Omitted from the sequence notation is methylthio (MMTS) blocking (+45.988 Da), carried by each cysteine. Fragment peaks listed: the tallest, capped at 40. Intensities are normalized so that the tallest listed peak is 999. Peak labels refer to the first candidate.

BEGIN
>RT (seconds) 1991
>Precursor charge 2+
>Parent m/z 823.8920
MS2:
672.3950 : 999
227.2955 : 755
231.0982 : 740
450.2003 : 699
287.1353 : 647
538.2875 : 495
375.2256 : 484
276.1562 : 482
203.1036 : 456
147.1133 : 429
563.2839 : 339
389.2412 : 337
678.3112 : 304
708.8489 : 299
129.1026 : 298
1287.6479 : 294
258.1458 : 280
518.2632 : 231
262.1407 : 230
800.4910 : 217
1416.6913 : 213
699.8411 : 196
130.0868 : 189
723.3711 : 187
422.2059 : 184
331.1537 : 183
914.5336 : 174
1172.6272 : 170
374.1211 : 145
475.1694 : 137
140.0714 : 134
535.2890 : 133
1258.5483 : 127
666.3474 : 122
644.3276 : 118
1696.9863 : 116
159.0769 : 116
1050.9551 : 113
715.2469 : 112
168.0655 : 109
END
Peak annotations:
mz,ion
672.3950,y6
231.0982,b2
276.1562,y2
203.1036,a2
147.1133,y1
389.2412,y3
708.8489,y12^2
129.1026,y1-H2O
1287.6479,y11
258.1458,y2-H2O
800.4910,y7
1416.6913,y12
699.8411,y12-H2O^2
130.0868,y1-NH3
914.5336,y8
1172.6272,y10
374.1211,int. EED
475.1694,b4
1258.5483,b11
644.3276,y11^2
715.2469,b6-H2O
Shortlist: {"TEEDEENKPSVIEK": "99%"}
Modified residues: none
Molecular formula: C68H111N17O30
Precursor mass error: +0.7 ppm
Bonds covered: 9 of 13
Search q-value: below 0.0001
Precursor neutral mass: 1645.769 Da
Order taken from the database: T1-E2, P9-V11

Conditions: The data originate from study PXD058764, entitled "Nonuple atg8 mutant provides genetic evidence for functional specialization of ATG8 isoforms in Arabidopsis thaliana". Sample source (organism): Arabidopsis thaliana. Sample conditions: strain: Col-0; material: seedlings, 7-day-old; extract: streptavidin pull-down of biotinylated proteins, on-bead trypsin digest. The peptides come from proteins digested with trypsin. Instrument: Orbitrap Exploris 480; fragmentation: HCD.